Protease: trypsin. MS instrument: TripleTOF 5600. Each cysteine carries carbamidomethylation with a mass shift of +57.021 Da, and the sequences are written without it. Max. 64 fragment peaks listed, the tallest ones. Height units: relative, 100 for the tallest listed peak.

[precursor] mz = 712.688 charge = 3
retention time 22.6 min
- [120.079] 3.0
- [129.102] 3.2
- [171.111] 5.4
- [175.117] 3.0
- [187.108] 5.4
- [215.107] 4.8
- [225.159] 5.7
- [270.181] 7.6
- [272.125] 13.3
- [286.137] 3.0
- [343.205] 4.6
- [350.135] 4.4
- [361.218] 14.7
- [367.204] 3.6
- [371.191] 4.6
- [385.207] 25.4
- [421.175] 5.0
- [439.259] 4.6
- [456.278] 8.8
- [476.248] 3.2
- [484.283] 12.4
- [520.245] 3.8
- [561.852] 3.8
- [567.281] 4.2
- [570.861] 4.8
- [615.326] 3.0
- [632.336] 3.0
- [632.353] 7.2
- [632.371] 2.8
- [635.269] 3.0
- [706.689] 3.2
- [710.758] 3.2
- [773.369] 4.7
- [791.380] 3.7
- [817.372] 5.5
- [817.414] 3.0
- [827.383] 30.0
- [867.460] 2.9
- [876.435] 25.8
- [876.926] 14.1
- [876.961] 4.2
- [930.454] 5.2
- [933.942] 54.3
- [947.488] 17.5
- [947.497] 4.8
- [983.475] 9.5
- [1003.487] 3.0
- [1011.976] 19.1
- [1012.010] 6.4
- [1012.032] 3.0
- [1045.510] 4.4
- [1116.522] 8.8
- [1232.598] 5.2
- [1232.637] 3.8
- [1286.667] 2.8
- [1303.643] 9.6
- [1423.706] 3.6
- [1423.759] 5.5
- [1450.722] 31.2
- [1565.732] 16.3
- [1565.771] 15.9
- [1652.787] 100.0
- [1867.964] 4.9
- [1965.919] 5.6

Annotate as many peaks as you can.
y1 +R = 175.117, y3 +SV = 361.218, y4 +D = 476.248, y5 +R = 632.353, y8 +ISD = 947.488, y10²⁺ +AD = 567.281, y11 +V = 1232.637, y12 +A = 1303.643, y13 +F = 1450.722, y14 +D = 1565.771, y15 +S = 1652.787, y16²⁺ +V = 876.435, y17²⁺ +D = 933.942, y18 +V = 1965.919, y18²⁺ = 983.475, y19²⁺ +G = 1011.976, b2 +LG = 171.111, b3 +V = 270.181, b4 +D = 385.207, b5 +V = 484.283, b10 = 1003.487, y3-H2O = 343.205, y5-NH3 = 615.326, y7-NH3 = 817.372, y8-NH3 = 930.454, y9-NH3 = 1045.510, y10-NH3 = 1116.522, y12-NH3 = 1286.667, b4-H2O = 367.204, a5 = 456.278, precursor-H2O³⁺ = 706.689, internal VS = 187.108, internal GVD = 272.125, internal VAD = 286.137, internal SDF = 350.135, internal GVDV = 371.191, internal SDFA = 421.175, imm. F = 120.079, y16²⁺ 13C = 876.926

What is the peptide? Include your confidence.
LGVDVSDFAVADISDRDSVR (0.99)